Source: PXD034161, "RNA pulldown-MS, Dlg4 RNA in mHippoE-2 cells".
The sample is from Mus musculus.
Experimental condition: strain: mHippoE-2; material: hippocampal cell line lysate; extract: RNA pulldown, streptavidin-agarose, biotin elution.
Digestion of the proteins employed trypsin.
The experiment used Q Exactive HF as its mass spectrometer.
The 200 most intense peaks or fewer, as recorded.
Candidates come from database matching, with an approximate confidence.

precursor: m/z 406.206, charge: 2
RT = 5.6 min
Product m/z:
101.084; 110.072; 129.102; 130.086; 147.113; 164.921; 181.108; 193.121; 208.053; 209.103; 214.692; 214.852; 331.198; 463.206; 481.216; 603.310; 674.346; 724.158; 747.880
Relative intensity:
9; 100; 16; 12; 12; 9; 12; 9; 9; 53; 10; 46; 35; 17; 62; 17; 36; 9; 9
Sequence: HAASNPSK, 99%
Mods: none
Formula: C33H54N12O12
Monoisotopic mass: 810.3984 Da
Explained intensity: 77%
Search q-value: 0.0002
From protein: Heterogeneous nuclear ribonucleoprotein U-like protein 1 (Hnrnpul1, Q8VDM6)
Location: 442-449
Protein's organism: Mus musculus
Order not shown by the fragments: A3-N5, P6-S7
Assigned peaks:
  147.113 y1
  331.198 y3
  603.310 y6
  674.346 y7
  209.103 b2
  481.216 b5
  129.102 y1-H2O
  130.086 y1-NH3
  463.206 b5-H2O
  181.108 a2
  110.072 imm H